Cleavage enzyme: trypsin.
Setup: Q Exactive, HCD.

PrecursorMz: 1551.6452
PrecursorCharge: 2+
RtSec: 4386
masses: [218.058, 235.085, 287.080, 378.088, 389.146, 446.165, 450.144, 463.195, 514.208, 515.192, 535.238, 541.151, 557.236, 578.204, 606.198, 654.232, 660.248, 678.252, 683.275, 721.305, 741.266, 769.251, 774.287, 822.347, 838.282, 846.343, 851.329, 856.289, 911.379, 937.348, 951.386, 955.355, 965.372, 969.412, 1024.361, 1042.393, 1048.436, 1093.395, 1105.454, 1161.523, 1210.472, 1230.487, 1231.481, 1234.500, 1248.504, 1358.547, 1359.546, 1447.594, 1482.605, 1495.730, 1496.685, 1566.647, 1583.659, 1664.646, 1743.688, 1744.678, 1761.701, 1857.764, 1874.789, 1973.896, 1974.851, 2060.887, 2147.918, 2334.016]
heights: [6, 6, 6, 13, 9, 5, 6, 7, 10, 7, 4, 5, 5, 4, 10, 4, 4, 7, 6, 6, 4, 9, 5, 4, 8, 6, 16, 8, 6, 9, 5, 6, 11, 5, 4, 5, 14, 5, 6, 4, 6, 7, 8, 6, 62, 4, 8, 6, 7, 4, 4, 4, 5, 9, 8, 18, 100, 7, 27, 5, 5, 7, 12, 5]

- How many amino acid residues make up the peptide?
  Residue count: 27.

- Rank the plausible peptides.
  DLC[Carbamidomethyl]GC[Carbamidomethyl]YSVSSVLPGC[Carbamidomethyl]AQPWNHGETFTC[Carbamidomethyl]
Est. probability: 99%
Other candidates: none found

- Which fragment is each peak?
  1761.701 y15
1248.504 y10
1874.789 y16
1744.678 y15-17
851.329 y7
378.088 int(C[Carbamidomethyl]GC[Carbamidomethyl])
2147.918 y19
965.372 y8
514.208 int(PGC[Carbamidomethyl]AQ)
606.198 b5
937.348 b8-18
1664.646 y14
389.146 b3
769.251 b6
1231.481 y10-17
1359.546 y11-17
856.289 b7
1743.688 y15-18
838.282 b7-18
1230.487 y10-18
2060.887 y18
1857.764 y16-17
955.355 b8
1447.594 y12
721.305 int(PWNHGE)
218.058 int(C[Carbamidomethyl]G)
1210.472 b11-18
446.165 b4
2334.016 y21
1042.393 b9
541.151 int(C[Carbamidomethyl]GC[Carbamidomethyl]Y)
535.238 int(PWNH)
741.266 a6
578.204 a5
1358.547 y11-18

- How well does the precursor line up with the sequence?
  The calculated value is m/z 1551.6461, and the resulting error is -0.6 ppm.

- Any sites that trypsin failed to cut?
  No.

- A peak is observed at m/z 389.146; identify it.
  For m/z 389.146, the assignment is b3: the first 3 residues (DLC), charge 1+.

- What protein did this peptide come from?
  Immunoglobulin alpha-2 heavy chain (P0DOX2), residues 280 to 306; number of other genes with the same peptide: 1.